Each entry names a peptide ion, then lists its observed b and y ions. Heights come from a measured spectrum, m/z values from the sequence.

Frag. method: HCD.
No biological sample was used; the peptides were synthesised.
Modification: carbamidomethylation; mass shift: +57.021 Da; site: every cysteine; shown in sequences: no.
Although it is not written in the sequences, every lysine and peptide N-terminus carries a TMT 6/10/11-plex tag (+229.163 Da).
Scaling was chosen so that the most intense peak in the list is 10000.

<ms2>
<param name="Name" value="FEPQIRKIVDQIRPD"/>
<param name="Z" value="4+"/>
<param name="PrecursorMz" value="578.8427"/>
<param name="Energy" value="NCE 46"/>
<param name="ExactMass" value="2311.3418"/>
<x>194.10 231.10 377.24 387.20 453.28 500.28 500.79 506.28 524.00 562.34 603.03 605.03 628.34 656.89 731.39 743.37 842.44 843.01 844.48 955.52 1000.58</x>
<y>300 600 4700 5400 500 900 600 10000 300 6802 1400 1100 5098 1000 1801 1400 900 800 700 600 1000</y>
<assignment>"y3++" "y2" "b1" "y3" "b7+++" "y4" "b6++" "b2" "b9+++" "b10+++" "y13+++" "b11+++" "y5" "y9++" "b4" "y6" "y7" "b10++" "b5" "y8" "b6"</assignment>
</ms2>

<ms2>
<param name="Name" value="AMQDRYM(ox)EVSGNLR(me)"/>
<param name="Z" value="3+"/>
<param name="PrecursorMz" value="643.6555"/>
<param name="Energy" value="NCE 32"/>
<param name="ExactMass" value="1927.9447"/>
<x>189.13 280.66 301.21 302.22 416.22 432.25 468.23 473.28 497.75 549.77 560.31 571.27 627.82 635.79 659.38 675.33 685.33 728.84 757.35 788.43 814.37 814.88 870.92 935.46 1098.52</x>
<y>10000 300 2000 900 3401 1600 500 1300 500 600 8101 500 6802 3000 5698 6099 1500 600 1700 3401 7798 5298 3101 600 600</y>
<assignment>"y1" "y5++" "b1" "y2" "b5++" "b2" "y8++" "y4" "b6++" "y9++" "b3" "b7++" "y10++" "b8++" "y6" "b4" "y11++" "b10++" "b11++" "y7" "b12++" "y13++" "b13++" "y8" "y9"</assignment>
</ms2>

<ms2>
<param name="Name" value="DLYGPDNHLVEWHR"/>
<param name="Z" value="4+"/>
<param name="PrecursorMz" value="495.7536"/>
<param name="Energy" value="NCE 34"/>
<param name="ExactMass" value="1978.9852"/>
<x>175.12 249.63 312.18 345.20 420.23 434.88 453.89 458.28 498.26 545.78 571.28 603.29 621.34 627.30 651.82 678.37 680.33 726.37 761.86 839.45 890.45 976.51 1004.49</x>
<y>1500 200 700 4199 200 800 200 10000 1400 800 400 700 1500 2000 1700 1500 2300 2300 200 1400 200 400 200</y>
<assignment>"y1" "y3++" "y2" "b1" "y6++" "y10+++" "y11+++" "b2" "y3" "y8++" "b8++" "y9++" "b3" "y4" "y10++" "b4" "y11++" "y5" "y12++" "y6" "b6" "y7" "b7"</assignment>
</ms2>

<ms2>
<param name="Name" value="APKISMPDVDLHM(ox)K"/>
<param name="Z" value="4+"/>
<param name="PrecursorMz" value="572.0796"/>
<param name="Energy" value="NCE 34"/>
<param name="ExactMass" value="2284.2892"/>
<x>301.21 330.69 376.28 378.26 387.23 434.80 444.74 478.32 494.28 523.31 543.84 588.34 600.32 637.35 649.88 660.37 662.37 699.41 756.93 813.47</x>
<y>964 3013 2048 241 3013 361 241 844 964 2289 2771 964 241 241 4819 602 361 602 10000 2410</y>
<assignment>"b1" "y3++" "y1" "b3++" "y4++" "b4++" "y5++" "b5++" "y6++" "y2" "b6++" "b12+++" "y8++" "b13+++" "b8++" "y3" "y13+++" "b9++" "b10++" "b11++"</assignment>
</ms2>

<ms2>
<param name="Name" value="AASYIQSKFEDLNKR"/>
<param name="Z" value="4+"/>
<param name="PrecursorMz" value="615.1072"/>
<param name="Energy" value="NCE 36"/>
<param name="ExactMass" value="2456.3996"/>
<x>175.12 266.69 301.21 323.71 372.24 380.26 437.77 459.28 575.82 622.34 654.39 719.74 727.92 735.42 759.50 761.77 792.45 797.97 849.96 862.00 863.48</x>
<y>1147 164 984 164 820 10000 1147 1476 164 2788 492 328 164 984 328 820 328 328 1968 328 328</y>
<assignment>"y1" "y2++" "b1" "y3++" "b2" "y4++" "y5++" "b3" "y7++" "b4" "b8++" "y14+++" "b9++" "b5" "y4" "b14+++" "b10++" "y9++" "b11++" "y10++" "b6"</assignment>
</ms2>

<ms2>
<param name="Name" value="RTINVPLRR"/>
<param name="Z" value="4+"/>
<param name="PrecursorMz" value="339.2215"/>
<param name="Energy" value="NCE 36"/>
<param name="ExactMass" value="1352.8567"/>
<x>166.11 175.12 193.64 222.66 244.16 271.18 300.71 320.72 331.22 357.73 377.74 407.26 434.28 444.30 455.79 484.80 487.32 541.36 600.40 714.45 813.51</x>
<y>200 10000 1000 500 2000 5000 1500 1100 400 8398 1600 1000 1200 500 300 900 700 3201 400 2600 300</y>
<assignment>"y2++" "y1" "b1++" "y3++" "b2++" "y4++" "b3++" "y5++" "y2" "b4++" "y6++" "b5++" "y7++" "y3" "b6++" "y8++" "b2" "y4" "b3" "b4" "b5"</assignment>
</ms2>

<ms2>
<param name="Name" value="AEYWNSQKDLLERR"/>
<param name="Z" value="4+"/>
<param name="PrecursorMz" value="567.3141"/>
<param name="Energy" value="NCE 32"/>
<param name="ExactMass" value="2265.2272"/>
<x>166.11 175.12 287.18 301.21 343.72 401.23 429.60 430.25 458.61 460.26 496.62 558.65 573.35 579.86 593.31 613.00 643.89 656.02 686.43 687.41 698.05 744.43 779.39 790.91 847.45 893.44 968.51</x>
<y>4399 1700 600 300 10000 300 200 1400 600 400 400 300 500 400 3701 700 700 300 200 1600 1700 1200 700 5400 300 300 1100</y>
<assignment>"y2++" "y1" "y4++" "b1" "y5++" "y6++" "y8+++" "b2" "y9+++" "y3" "y10+++" "y11+++" "y4" "y7++" "b3" "y12+++" "y8++" "y13+++" "y5" "y9++" "b13+++" "y10++" "b4" "b9++" "b10++" "b5" "b12++"</assignment>
</ms2>

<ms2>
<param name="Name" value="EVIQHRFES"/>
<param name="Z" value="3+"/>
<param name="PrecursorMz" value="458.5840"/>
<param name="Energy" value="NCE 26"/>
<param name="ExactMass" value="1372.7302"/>
<x>106.05 338.16 359.21 402.19 418.75 458.28 496.80 508.27 538.26 571.37 634.85 675.32 699.42 803.38 916.46</x>
<y>600 1200 1600 300 300 10000 1500 100 1801 4800 2500 5298 1400 2300 100</y>
<assignment>"y1" "y5++" "b1" "y6++" "b5++" "b2" "b6++" "y8++" "y4" "b3" "b8++" "y5" "b4" "y6" "y7"</assignment>
</ms2>

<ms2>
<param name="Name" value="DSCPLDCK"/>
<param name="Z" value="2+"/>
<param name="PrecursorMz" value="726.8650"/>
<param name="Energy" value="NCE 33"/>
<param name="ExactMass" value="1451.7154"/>
<x>345.20 376.28 432.23 536.31 592.26 651.33 689.31 764.42 802.40 861.47 917.42 1021.50 1108.53</x>
<y>4099 1899 1500 10000 4500 1801 300 400 1700 7402 8999 1300 2800</y>
<assignment>"b1" "y1" "b2" "y2" "b3" "y3" "b4" "y4" "b5" "y5" "b6" "y6" "y7"</assignment>
</ms2>

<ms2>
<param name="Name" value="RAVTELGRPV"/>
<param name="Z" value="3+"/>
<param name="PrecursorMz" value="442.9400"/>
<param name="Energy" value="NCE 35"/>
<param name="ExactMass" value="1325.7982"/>
<x>118.09 193.64 215.14 229.16 329.22 371.24 386.27 393.74 428.26 450.28 478.79 541.35 670.39 771.44 786.47 870.50 956.57</x>
<y>700 3301 9399 1300 1200 500 600 6299 10000 2300 3201 8101 2700 3201 1700 900 700</y>
<assignment>"y1" "b1++" "y2" "b2++" "b4++" "y3" "b1" "b5++" "y4" "b6++" "b7++" "y5" "y6" "y7" "b5" "y8" "b7"</assignment>
</ms2>